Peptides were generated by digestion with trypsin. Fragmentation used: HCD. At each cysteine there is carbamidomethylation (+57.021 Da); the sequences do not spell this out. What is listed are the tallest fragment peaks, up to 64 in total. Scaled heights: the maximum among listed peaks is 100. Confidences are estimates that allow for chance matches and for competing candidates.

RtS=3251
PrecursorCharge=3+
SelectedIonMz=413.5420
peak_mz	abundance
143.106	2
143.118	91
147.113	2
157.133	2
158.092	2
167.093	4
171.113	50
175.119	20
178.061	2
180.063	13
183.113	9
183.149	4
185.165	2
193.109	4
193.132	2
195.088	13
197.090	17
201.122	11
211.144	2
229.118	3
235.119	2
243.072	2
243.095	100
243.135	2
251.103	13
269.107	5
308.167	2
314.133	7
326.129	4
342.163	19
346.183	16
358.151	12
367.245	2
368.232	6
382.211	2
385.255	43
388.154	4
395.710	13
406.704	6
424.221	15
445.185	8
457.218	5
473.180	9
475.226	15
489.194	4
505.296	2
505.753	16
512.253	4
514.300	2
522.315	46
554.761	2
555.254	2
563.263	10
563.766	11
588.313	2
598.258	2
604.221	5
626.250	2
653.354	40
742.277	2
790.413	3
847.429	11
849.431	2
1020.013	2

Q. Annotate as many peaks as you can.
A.
158.092: y_1-NH3
175.119: y_1
193.132: y_3++
201.122: a_2
229.118: b_2
326.129: internal GHM
358.151: internal YGH
367.245: y_3-H2O
368.232: y_3-NH3
385.255: y_3
395.710: y_6++
424.221: y_7++
473.180: internal DYGH
489.194: internal YGHM
505.753: y_8++
522.315: y_4
563.263: y_9++
563.766: y_9++ iso1
653.354: y_5
790.413: y_6
847.429: y_7

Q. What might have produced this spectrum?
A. LDYGHMHPIR
Probability correct: 0.99

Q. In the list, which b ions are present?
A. b2.

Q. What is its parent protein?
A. ABC-type dipeptide transport system, ATPase component (dppD, Q6MNM5, Bdellovibrio bacteriovorus), residues 382 to 391.

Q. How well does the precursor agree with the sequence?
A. Calculation gives m/z 413.5415, hence an error of +1.3 ppm.

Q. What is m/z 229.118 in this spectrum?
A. m/z 229.118 represents b_2, namely the first 2 residues (LD), charge 1+.